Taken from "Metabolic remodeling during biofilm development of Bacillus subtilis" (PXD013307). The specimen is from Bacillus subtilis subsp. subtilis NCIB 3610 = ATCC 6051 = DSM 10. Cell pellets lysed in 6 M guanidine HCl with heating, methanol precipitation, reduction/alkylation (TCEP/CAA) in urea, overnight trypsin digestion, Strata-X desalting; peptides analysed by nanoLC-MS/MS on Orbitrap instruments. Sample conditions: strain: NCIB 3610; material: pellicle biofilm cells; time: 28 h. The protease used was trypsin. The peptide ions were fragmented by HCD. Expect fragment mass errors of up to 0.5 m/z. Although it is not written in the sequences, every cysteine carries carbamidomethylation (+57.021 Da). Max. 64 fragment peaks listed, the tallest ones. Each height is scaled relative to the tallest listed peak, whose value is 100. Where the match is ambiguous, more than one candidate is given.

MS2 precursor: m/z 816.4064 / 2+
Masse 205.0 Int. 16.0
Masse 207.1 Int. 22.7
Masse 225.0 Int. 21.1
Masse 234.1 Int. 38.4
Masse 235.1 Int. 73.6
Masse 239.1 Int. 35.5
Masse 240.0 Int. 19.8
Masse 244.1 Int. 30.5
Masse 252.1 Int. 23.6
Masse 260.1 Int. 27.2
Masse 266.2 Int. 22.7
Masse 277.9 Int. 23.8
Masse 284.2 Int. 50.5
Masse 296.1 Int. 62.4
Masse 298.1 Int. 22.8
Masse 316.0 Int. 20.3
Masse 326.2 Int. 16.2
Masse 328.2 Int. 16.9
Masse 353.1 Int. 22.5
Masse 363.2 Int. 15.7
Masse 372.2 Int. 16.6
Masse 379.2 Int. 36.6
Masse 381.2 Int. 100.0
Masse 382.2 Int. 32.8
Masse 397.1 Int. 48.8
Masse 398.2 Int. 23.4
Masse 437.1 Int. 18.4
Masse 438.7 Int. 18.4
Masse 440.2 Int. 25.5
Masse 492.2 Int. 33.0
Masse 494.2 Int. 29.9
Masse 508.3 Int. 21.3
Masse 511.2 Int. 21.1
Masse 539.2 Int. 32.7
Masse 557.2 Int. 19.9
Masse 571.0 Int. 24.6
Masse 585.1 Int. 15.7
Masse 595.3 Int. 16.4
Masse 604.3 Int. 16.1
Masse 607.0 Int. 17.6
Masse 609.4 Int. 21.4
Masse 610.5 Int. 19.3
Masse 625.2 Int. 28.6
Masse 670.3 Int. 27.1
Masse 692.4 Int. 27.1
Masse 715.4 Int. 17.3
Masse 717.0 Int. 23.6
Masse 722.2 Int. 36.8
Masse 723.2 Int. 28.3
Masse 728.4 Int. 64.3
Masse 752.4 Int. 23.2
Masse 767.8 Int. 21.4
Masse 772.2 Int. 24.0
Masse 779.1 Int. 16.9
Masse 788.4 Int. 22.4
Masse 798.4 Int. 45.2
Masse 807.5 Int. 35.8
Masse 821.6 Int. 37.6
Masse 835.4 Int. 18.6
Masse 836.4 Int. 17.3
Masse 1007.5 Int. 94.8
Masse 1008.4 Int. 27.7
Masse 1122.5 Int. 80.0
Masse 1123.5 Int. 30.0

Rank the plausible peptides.
GTHTLDGEEALAYVR, very high

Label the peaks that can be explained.
437.1 [y3], 508.3 [y4], 692.4 [y6], 1007.5 [y9], 1122.5 [y10], 296.1 [b3], 397.1 [b4], 625.2 [b6], 604.3 [y5-NH3], 492.2 [b5-H2O], 807.5 [parent-H2O++], 1008.4 [y9 iso1], 1123.5 [y10 iso1]